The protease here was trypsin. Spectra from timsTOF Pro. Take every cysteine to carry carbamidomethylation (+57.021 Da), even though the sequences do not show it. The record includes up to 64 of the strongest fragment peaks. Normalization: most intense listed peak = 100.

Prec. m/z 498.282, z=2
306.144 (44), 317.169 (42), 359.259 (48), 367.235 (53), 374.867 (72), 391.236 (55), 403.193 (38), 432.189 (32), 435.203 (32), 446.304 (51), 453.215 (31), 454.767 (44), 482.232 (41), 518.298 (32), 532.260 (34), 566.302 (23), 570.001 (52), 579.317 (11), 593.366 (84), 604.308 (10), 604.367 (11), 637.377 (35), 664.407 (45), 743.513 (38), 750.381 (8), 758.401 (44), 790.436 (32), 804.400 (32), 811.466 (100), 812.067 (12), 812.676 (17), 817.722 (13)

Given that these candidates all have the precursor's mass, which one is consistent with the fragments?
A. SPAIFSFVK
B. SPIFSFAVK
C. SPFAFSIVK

Best fit: C
Matched b and y ions per candidate: 3 for A, 3 for B and 8 for C.

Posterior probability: 99%
Fragment matches:
811.466: y7
593.366: y5
446.304: y4
359.259: y3
664.407: y6
306.144: AFS internal
454.767: y8 2+
403.193: b4
532.260: b5-H2O
453.215: FAFS internal
750.381: b7